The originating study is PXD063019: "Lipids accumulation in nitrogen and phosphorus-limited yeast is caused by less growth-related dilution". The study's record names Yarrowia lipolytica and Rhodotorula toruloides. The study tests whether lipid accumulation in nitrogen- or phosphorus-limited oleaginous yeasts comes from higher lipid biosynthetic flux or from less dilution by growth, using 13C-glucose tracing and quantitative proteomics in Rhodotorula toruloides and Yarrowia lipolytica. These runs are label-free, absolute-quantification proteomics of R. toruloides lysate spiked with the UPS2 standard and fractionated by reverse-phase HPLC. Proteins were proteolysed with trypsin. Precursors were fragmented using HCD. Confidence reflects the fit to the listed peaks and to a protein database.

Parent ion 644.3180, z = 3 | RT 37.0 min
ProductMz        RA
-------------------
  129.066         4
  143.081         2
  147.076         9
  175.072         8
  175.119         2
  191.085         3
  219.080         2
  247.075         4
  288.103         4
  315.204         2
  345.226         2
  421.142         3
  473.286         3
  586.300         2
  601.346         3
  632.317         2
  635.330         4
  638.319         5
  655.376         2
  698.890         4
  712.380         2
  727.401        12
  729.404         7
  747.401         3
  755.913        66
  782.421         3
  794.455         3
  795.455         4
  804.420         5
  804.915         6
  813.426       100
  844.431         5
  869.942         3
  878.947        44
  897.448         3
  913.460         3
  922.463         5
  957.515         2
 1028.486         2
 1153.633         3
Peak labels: 175.119 y1 +R, 345.226 y3 +GL, 473.286 y4 +Q, 601.346 y5 +Q, 729.404 y6 +Q, 844.431 y7 +D, 957.515 y8 +L, 1153.633 y10 +PV, 655.376 y11 2+ +R, 698.890 y12 2+ +S, 727.401 y13 2+ +G, 755.913 y14 2+ +G, 813.426 y15 2+ +D, 878.947 y16 2+ +M, 586.300 y16 3+, 922.463 y17 2+ +S, 175.072 b2 +SS, 421.142 b4 +MD, 712.380 y6-NH3, 747.401 y14-NH3 2+, 804.420 y15-H2O 2+, 804.915 y15-NH3 2+, 869.942 y16-H2O 2+, 913.460 y17-H2O 2+, 288.103 b3-H2O, 147.076 a2, 638.319 prec-H2O 3+, 191.085 internal-SM-CO, 219.080 internal-SM, 247.075 internal-MD
Sequences that fit:
- SSMDGGSRPVLDQQQGLR [0.99]
Mods: none | Elemental formula: C77H131N27O29S | Order not fixed by the main ion series: P9-V10, G16-L17